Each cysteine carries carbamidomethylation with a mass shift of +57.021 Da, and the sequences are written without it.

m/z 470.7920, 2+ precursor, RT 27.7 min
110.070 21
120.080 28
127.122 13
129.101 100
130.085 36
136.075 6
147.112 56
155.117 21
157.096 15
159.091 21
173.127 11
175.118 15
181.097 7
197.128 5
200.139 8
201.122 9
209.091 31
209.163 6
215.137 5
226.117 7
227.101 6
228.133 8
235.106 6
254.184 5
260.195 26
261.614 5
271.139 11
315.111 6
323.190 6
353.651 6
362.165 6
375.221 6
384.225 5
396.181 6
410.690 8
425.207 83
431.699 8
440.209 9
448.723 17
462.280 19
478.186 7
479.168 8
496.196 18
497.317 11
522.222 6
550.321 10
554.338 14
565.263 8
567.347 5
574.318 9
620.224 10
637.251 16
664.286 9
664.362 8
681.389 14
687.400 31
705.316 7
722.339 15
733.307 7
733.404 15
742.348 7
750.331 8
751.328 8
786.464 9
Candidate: (+26.02)-KVLAENLK (0.90)
Theoretical neutral mass: 939.5753 Da
Error: -6.2 ppm
Share of listed intensity explained: 39%
Cleavages seen: 6 of 7
Protein: Large ribosomal subunit protein bL9 (rplI, A5FE75)
Taxon: Flavobacterium johnsoniae
Observed mass: 939.569 Da
Order not shown by the fragments: A4-E5
Annotated peaks: 129.101 [y1-H2O], 147.112 [y1], 130.085 [y1-NH3], 687.400 [y6], 260.195 [y2], 155.117 [b1], 462.280 [parent-NH3++], 681.389 [b6], 127.122 [a1], 550.321 [b5-NH3], 574.318 [y5], 786.464 [y7], 664.362 [b6-NH3], 567.347 [b5], 254.184 [b2]

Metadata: The sample under study is from Flavobacterium johnsoniae UW101. Sample conditions: strain: UW101; material: soluble fraction; extract: SDS-PAGE gel bands, trypsin digest. The digesting enzyme was trypsin. The experiment used Orbitrap Fusion Lumos as its mass spectrometer.